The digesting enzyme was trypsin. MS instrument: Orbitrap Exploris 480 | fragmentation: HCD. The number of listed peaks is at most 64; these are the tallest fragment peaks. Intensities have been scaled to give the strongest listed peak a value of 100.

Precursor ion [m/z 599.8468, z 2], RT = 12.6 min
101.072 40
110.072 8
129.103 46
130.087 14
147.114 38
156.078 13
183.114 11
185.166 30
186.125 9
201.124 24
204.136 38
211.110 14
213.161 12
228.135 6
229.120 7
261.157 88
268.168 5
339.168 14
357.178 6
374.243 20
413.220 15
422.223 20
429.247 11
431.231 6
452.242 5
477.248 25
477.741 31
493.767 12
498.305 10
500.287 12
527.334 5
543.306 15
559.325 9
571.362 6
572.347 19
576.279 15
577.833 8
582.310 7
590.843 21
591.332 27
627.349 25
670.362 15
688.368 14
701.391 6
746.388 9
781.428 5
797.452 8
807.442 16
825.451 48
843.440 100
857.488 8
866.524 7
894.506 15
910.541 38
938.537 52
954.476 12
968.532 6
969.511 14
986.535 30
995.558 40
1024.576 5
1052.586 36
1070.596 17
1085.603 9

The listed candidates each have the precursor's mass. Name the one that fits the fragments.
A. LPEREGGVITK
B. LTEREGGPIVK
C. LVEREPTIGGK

Chosen: C (LVEREPTIGGK). Matched b and y fragment ions: 4 for A, 6 for B and 19 for C.

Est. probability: 99%
Interpreted peaks: [(129.103, "y1-H2O"), (130.087, "y1-NH3"), (147.114, "y1"), (185.166, "a2"), (186.125, "y2-H2O"), (201.124, "int. VE-CO"), (204.136, "y2"), (211.110, "int. VE-H2O"), (213.161, "b2"), (228.135, "int. IGG"), (229.120, "int. VE"), (261.157, "y3"), (374.243, "y4"), (429.247, "y8²⁺"), (493.767, "y9²⁺"), (498.305, "b4"), (543.306, "y10²⁺"), (572.347, "y6"), (590.843, "parent-H2O²⁺"), (591.332, "parent-NH3²⁺"), (627.349, "b5"), (701.391, "y7"), (797.452, "a7"), (807.442, "b7-H2O"), (825.451, "b7"), (857.488, "y8"), (910.541, "a8"), (938.537, "b8"), (968.532, "y9-H2O"), (969.511, "y9-NH3"), (986.535, "y9"), (995.558, "b9"), (1052.586, "b10"), (1085.603, "y10")]